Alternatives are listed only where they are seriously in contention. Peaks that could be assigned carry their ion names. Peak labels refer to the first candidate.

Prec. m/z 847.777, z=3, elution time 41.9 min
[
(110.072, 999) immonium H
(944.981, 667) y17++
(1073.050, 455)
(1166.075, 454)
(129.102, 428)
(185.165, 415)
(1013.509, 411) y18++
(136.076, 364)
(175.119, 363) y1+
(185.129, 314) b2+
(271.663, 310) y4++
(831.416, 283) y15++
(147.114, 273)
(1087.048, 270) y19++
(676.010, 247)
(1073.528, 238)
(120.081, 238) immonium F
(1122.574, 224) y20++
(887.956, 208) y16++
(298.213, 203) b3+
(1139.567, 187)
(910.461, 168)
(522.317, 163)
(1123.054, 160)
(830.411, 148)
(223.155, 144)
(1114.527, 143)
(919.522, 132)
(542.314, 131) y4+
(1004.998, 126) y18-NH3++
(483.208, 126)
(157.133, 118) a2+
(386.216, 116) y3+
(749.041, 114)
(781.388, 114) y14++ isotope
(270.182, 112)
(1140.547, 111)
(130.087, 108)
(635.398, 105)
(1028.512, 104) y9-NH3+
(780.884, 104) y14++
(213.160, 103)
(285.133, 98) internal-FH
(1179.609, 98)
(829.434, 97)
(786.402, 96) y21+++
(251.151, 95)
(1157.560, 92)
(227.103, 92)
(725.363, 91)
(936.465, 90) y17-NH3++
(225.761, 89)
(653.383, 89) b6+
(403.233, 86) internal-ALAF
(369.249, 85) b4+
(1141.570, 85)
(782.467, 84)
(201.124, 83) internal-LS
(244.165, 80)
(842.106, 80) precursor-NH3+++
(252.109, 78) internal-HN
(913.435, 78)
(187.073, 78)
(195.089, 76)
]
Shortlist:
#1 LALAFHNLTSSNNLSSTLDRPNR, probability 0.99
Modified residues: none
Chemical formula: C108H177N35O36
Calculated mass: 2540.3095 Da
Explained intensity: 50%
Backbone bonds with an ion: 11 of 22
Order not shown by the fragments: L1-A2, S10-D19, P21-N22

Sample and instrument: This one is from Triticum aestivum. Recorded for this sample: material: protoplasts; genotype: transient expression of TaSGT1-GFP; treatment: bait TaSGT1-GFP; time: 16 h after transfection; extract: immunoprecipitation eluate. Digested with trypsin. The data were collected using HCD fragmentation.